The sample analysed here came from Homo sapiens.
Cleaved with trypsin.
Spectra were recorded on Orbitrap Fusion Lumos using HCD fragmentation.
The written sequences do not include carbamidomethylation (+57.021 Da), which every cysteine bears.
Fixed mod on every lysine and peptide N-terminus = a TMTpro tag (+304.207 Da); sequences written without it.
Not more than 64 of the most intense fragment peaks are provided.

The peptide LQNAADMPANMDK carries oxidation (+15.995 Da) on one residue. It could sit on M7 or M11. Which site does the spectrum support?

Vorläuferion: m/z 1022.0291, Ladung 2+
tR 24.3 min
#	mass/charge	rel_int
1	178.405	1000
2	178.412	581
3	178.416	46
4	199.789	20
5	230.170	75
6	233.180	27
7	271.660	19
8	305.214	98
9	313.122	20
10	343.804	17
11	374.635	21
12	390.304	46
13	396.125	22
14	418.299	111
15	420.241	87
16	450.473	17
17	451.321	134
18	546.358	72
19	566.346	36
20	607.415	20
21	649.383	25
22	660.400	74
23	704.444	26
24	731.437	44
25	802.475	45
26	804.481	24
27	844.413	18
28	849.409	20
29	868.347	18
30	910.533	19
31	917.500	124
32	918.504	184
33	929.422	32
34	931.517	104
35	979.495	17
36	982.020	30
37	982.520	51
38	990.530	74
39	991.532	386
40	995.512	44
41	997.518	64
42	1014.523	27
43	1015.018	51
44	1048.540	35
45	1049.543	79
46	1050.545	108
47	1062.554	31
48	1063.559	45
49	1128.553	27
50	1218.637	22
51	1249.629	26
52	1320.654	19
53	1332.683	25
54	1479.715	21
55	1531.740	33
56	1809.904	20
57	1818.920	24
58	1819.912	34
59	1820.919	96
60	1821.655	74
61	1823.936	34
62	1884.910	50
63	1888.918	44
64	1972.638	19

y6+ at 995.512 and b7+ at 1048.540 can be matched with the modification on M11, but not with it on M7. The location is M11: LQNAADMPANM(ox)DK.

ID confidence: 99%
Assignments: y1+ 451.321 | y2+ 566.346 | y6+ 995.512 | b1+ 418.299 | b2+ 546.358 | b3+ 660.400 | b4+ 731.437 | b5+ 802.475 | b6+ 917.500 | b7+ 1048.540 | y3-CH4SO+ 649.383 | y6-CH4SO+ 931.517 | y7-CH4SO+ 1062.554 | a1+ 390.304 | intact tag 305.214